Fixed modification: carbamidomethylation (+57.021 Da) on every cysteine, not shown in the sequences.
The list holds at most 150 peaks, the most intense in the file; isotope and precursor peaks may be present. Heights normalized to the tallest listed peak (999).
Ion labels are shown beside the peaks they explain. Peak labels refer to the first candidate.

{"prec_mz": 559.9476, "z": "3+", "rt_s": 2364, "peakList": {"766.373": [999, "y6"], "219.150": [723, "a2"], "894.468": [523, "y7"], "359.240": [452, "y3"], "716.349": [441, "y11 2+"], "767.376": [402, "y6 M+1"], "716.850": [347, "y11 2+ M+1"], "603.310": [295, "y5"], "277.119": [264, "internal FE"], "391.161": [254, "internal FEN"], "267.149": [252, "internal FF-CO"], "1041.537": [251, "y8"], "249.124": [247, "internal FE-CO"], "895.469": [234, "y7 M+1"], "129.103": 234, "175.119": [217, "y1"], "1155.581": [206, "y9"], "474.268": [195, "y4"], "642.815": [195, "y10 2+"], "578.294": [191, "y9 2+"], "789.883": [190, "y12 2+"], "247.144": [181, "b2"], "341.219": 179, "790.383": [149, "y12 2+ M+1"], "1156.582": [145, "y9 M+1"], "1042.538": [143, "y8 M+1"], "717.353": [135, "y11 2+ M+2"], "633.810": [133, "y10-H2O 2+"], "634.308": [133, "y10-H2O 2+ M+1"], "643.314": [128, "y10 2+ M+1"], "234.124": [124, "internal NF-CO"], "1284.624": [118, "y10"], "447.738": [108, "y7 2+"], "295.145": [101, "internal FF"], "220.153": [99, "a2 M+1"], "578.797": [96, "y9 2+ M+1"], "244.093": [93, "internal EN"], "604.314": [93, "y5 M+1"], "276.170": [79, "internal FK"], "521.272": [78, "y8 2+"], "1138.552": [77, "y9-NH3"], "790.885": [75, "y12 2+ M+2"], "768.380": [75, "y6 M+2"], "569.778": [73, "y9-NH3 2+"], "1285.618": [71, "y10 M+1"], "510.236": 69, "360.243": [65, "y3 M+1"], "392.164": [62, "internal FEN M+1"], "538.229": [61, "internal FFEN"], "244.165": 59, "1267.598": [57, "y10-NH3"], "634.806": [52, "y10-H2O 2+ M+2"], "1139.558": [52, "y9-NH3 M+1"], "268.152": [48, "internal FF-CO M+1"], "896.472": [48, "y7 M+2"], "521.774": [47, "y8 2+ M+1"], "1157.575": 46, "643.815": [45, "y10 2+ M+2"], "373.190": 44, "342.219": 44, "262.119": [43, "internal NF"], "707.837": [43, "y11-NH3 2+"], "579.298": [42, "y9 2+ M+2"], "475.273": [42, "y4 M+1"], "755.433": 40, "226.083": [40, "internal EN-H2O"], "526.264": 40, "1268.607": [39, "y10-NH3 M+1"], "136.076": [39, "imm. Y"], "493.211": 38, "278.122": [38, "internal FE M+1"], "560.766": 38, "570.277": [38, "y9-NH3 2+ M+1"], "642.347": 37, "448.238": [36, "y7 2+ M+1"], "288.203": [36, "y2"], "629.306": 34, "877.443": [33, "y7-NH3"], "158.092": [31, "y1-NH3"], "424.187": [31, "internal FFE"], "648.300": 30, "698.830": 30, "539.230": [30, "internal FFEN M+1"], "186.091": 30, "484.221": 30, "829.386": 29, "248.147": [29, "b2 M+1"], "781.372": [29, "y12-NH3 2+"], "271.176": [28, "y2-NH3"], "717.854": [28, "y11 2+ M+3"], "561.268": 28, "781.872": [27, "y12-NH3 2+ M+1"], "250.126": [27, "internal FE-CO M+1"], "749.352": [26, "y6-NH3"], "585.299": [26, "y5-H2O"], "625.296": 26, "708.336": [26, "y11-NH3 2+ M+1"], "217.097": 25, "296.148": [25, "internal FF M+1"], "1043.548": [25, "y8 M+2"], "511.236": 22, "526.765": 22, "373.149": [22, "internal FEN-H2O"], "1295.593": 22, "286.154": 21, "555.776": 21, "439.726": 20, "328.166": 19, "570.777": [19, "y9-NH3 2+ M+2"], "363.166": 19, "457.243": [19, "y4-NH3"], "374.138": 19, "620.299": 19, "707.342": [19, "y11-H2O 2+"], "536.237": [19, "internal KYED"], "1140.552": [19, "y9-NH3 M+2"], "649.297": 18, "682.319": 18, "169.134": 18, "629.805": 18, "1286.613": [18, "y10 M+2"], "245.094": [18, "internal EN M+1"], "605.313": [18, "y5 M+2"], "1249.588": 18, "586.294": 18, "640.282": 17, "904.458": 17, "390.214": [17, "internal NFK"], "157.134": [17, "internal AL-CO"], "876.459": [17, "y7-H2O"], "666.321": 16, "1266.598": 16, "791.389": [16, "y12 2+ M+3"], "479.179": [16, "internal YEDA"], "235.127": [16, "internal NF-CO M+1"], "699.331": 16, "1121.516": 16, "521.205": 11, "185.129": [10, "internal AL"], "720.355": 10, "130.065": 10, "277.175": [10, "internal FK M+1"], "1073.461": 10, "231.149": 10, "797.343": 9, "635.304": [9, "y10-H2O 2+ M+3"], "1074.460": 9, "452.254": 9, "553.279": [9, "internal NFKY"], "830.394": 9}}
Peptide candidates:
1) VFFENFKYEDALR, 0.99
Formula: C80H112N18O22 | Theoretical neutral mass: 1676.8199 Da | Matched intensity: 87% | Bonds covered: 12 of 12 | Protein: Periaxin (PRX, Q9BXM0) | Location: 70-82 | Organism: Homo sapiens | Precursor neutral mass: 1676.821 Da | Order not fixed by the main ion series: none

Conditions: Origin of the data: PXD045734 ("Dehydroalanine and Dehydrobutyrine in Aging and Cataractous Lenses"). Sample: Homo sapiens. Sample conditions: material: lens fiber cells; extract: urea-insoluble fraction. The digesting enzyme was trypsin. Instrument: Q Exactive, HCD.